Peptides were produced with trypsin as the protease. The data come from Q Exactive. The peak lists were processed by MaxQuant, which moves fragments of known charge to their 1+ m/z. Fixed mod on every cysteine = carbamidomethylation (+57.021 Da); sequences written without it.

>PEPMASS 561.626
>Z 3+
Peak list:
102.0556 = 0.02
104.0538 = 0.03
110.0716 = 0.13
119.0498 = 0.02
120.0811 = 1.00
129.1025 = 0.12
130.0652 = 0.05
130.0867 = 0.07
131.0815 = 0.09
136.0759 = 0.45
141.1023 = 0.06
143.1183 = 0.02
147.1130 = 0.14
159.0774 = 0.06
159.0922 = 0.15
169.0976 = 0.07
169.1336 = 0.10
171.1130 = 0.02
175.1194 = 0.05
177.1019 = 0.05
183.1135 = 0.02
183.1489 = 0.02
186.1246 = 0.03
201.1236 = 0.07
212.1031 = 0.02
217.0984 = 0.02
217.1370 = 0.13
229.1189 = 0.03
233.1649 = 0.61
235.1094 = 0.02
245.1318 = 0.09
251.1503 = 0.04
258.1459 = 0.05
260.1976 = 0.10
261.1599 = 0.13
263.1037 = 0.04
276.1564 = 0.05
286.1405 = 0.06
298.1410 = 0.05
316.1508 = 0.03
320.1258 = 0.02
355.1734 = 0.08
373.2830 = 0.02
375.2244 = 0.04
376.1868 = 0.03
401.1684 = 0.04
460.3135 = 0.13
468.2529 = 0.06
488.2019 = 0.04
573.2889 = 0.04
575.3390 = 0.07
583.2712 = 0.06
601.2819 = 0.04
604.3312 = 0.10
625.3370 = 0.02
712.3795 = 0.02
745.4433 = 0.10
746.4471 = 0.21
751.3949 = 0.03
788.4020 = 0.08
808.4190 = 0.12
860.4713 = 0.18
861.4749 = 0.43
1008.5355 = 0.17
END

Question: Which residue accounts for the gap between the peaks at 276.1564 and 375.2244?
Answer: The match is valine (V): gap 99.0680, residue mass 99.0684.

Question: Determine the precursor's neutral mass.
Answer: That works out to 1681.856 Da: (m/z − 1.00728) × 3.

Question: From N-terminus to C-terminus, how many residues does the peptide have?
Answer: 15 amino acid residues.

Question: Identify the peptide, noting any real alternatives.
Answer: LMLPAWYGFGTAVEK (very strong, 99%)

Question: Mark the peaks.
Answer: imm E (102.0556), imm M (104.0538), imm F (120.0811), y1-H2O (129.1025), y1-NH3 (130.0867), imm Y (136.0759), y1 (147.1130), imm W (159.0922), a2 (217.1370), b2 (245.1318), y2-H2O (258.1459), y2 (276.1564), y3 (375.2244), y6 (604.3312), b6 (712.3795), y7 (751.3949), y8 (808.4190)

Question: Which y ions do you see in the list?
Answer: y1, y2, y3, y6, y7 and y8.

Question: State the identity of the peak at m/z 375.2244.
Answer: At m/z 375.2244 the ion is y3, which denotes the last 3 residues (VEK), charge 1+.

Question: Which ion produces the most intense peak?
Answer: The ion observed at m/z 120.0811 is imm F. It represents the immonium ion of phenylalanine.